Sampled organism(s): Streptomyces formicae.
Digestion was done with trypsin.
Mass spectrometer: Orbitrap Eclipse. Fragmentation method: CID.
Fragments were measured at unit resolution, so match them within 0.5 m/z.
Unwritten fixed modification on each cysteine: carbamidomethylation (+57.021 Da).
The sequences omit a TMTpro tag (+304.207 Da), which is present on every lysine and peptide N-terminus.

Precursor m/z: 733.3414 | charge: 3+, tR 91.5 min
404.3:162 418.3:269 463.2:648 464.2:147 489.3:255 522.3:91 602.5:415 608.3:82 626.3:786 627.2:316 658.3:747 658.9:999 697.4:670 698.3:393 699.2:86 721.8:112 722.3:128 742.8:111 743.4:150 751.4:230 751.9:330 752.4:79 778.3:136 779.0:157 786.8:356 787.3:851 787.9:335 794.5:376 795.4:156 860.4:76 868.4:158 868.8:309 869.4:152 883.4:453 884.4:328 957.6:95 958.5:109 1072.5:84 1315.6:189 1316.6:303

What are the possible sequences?
VFGWYDNEWAYCQR [99%]

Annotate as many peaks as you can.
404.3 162 b1
418.3 269 none
463.2 648 y3
464.2 147 y3 13C
489.3 255 none
522.3 91 none
602.5 415 none
608.3 82 b3 or y4-H2O
626.3 786 y4
627.2 316 y4 13C
658.3 747 b8++
658.9 999 none
697.4 670 y5
698.3 393 y5 13C
699.2 86 none
721.8 112 none
722.3 128 none
742.8 111 none
743.4 150 none
751.4 230 b9++
751.9 330 none
752.4 79 none
778.3 136 none
779.0 157 none
786.8 356 b10++
787.3 851 none
787.9 335 none
794.5 376 b4
795.4 156 b4 13C
860.4 76 b11-NH3++
868.4 158 none
868.8 309 b11++
869.4 152 none
883.4 453 y6
884.4 328 y6 13C
957.6 95 b5
958.5 109 none
1072.5 84 b6
1315.6 189 b8
1316.6 303 none

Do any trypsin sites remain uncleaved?
None present.